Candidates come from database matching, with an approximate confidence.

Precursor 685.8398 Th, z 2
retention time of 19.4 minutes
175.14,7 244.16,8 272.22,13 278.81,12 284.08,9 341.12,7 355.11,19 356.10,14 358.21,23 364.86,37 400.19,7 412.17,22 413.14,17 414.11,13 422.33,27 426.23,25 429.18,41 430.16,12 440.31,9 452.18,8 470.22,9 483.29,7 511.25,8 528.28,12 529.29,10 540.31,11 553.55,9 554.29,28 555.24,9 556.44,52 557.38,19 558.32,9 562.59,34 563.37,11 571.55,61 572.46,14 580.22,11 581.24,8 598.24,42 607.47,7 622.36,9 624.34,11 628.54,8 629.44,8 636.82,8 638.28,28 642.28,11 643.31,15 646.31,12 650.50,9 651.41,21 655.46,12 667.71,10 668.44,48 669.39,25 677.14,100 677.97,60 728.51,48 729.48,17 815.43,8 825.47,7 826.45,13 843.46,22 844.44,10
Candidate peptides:
1. NDQAVN(+0.98)GDKRPR | 98%
Elemental formula: C54H91N21O21
Mass error: -3.5 ppm
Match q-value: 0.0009
Neutral mass: 1369.665 Da
Order taken from the database: N1-D2, G7-D8, K9-R10
Fragment ions: {"175.14": "y(1)", "272.22": "y(2)", "341.12": "b(3)-NH3", "358.21": "b(3)", "364.86": "y(6)++", "412.17": "b(4)-NH3", "422.33": "y(7)++", "429.18": "b(4)", "430.16": "b(4) isotope", "511.25": "b(5)-NH3", "528.28": "b(5)", "556.44": "y(4)", "557.38": "y(4) isotope", "571.55": "y(10)++", "643.31": "b(6)", "677.14": "p-H2O++", "728.51": "y(6)", "729.48": "y(6) isotope", "815.43": "b(8)", "825.47": "y(7)-H2O", "826.45": "y(7)-NH3", "843.46": "y(7)", "844.44": "y(7) isotope"}

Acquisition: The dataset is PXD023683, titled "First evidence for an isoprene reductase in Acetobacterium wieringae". Pooled cell aggregates bead-beaten, 30 kDa filter washed, FASP with DTT/iodoacetamide and trypsin; nanoLC C18 30 min gradient, Orbitrap Fusion Lumos positive ESI data-dependent acquisition, label-free. Cleaved with trypsin. Instrument: Orbitrap Fusion Lumos, HCD. Expect fragment mass errors of up to 0.5 m/z.